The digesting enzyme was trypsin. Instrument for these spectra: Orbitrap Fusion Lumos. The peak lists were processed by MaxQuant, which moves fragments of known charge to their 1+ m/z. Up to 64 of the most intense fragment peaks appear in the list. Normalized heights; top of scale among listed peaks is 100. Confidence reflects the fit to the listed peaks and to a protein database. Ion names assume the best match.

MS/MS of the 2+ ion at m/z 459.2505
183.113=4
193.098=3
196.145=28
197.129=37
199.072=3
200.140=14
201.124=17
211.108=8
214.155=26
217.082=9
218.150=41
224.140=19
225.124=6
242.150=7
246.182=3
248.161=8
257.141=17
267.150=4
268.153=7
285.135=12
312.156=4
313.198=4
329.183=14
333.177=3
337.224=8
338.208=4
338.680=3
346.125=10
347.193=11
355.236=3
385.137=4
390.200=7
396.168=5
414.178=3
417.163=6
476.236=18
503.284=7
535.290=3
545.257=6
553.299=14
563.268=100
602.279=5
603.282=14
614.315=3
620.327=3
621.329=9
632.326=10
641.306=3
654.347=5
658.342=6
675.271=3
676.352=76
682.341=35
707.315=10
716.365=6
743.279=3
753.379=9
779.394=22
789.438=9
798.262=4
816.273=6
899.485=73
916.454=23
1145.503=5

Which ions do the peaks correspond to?
218.150 -> y2; 347.193 -> y3; 476.236 -> y4; 563.268 -> y5; 676.352 -> y6; 338.680 -> y6 2+; 789.438 -> y7; 242.150 -> b2; 355.236 -> b3; 200.140 -> y2-H2O; 201.124 -> y2-NH3; 329.183 -> y3-H2O; 545.257 -> y5-H2O; 658.342 -> y6-H2O; 224.140 -> b2-H2O; 225.124 -> b2-NH3; 337.224 -> b3-H2O; 338.208 -> b3-NH3; 553.299 -> b5-H2O; 682.341 -> b6-H2O; 753.379 -> b7-H2O; 214.155 -> a2; 199.072 -> internal-SE-H2O; 217.082 -> internal-SE; 346.125 -> internal-SEE; 417.163 -> internal-SEEA

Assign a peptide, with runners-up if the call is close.
  QLLSEEAK, 99%